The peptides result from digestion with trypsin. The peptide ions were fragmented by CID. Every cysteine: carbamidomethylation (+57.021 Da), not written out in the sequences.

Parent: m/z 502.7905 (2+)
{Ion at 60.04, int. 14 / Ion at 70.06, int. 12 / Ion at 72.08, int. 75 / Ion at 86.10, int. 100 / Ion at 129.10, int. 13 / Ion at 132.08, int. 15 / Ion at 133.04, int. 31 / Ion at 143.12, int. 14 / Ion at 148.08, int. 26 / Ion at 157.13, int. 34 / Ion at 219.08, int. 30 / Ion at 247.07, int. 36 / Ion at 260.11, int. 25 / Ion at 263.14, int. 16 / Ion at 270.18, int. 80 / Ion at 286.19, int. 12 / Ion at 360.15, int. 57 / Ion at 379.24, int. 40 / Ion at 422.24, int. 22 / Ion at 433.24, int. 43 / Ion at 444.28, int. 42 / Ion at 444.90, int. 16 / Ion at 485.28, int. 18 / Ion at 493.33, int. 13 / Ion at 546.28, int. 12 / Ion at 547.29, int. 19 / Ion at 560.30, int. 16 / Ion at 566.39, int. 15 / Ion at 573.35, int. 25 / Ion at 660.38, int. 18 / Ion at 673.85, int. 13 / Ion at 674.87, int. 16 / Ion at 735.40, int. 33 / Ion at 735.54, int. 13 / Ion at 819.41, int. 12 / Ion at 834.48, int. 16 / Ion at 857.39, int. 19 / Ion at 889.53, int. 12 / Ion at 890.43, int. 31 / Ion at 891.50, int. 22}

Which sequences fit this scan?
LGVYQPSIK
Reliability: confident, 98%

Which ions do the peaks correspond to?
y(4) = 444.28, y(6) = 735.40, y(7) = 834.48, y(8) = 891.50, b(3) = 270.18, b(4) = 433.24, y(1)-H2O = 129.10, a(2) = 143.12, imm. P = 70.06, imm. V = 72.08, imm. L/I = 86.10

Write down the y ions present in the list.
y4, y6, y7 and y8.